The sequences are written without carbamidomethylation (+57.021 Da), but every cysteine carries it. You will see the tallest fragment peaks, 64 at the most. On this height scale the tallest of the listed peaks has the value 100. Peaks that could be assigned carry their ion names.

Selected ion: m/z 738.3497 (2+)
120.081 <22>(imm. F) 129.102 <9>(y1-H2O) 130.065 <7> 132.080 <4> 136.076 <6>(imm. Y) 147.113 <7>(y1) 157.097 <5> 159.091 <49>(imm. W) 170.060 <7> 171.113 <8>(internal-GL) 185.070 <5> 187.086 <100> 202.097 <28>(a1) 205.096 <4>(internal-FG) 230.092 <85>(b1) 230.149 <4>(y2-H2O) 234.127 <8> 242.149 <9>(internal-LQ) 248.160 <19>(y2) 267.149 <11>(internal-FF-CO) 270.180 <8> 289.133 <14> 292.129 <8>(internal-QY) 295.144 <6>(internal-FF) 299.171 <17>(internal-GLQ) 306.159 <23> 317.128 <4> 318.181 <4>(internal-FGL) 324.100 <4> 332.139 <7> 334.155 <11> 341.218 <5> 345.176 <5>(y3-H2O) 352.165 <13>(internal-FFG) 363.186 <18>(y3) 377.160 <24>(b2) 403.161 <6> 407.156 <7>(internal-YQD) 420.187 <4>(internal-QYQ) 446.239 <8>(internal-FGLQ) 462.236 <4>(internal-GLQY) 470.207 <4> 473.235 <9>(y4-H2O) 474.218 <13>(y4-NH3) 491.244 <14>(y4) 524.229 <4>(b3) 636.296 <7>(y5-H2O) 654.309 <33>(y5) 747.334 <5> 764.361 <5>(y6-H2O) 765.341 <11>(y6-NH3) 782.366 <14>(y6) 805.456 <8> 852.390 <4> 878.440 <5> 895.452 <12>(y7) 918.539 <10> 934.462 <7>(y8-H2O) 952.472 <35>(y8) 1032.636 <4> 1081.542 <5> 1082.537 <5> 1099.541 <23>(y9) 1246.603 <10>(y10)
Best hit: [+43.0058]-WFFGLQYQDTK (0.99)
PTMs: carbamylation on the N-terminus | Formula: C71H94N16O19 | Calculated mass: 1474.6881 Da | Error: -2.2 ppm | Matched intensity: 68% | Source protein: Moesin (MSN, P26038) | Position in protein: 43-53 | Neutral mass: 1474.685 Da

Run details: The sample was sourced from Homo sapiens. Conditions of this sample: clinical group: histologically normal; time: adult; material: monocytes; extract: basic reversed-phase peptide fractionation; method: basic reversed-phase fractionation, LTQ Orbitrap Elite; fraction: 06. Precursor fragmentation: HCD.